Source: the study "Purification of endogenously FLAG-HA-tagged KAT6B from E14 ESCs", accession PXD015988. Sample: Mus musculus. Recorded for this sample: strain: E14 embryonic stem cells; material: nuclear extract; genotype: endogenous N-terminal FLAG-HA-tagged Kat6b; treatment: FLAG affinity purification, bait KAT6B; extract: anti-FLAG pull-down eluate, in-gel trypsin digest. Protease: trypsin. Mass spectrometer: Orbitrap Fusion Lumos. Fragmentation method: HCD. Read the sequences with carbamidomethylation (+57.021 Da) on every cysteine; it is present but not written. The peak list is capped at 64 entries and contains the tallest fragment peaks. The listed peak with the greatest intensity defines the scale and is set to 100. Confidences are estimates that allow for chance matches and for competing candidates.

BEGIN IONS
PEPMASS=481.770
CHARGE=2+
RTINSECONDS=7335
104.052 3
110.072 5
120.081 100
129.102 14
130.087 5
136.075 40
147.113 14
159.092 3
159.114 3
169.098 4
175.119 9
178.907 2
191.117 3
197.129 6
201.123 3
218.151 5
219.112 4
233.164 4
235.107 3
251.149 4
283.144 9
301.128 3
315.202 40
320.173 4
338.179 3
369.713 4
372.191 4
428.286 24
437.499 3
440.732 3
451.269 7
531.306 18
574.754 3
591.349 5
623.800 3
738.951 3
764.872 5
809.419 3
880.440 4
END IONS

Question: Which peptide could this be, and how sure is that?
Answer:
1. [Gln->pyro-Glu]-QLFYLPAK	99%

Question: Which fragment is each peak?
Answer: [(147.113, "y1"), (218.151, "y2"), (315.202, "y3"), (428.286, "y4"), (591.349, "y5"), (369.713, "y6++"), (372.191, "b3"), (129.102, "y1-H2O"), (130.087, "y1-NH3"), (201.123, "y2-NH3"), (197.129, "a2"), (169.098, "int. PA"), (120.081, "immonium F"), (136.075, "immonium Y")]

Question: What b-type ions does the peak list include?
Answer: b3.

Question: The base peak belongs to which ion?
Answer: m/z 120.081 is identified as immonium F, representing the immonium ion of phenylalanine.

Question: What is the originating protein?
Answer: Mortality factor 4-like protein 1 (Morf4l1, P60762), residues 219 to 226.

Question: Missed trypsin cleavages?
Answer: It has none.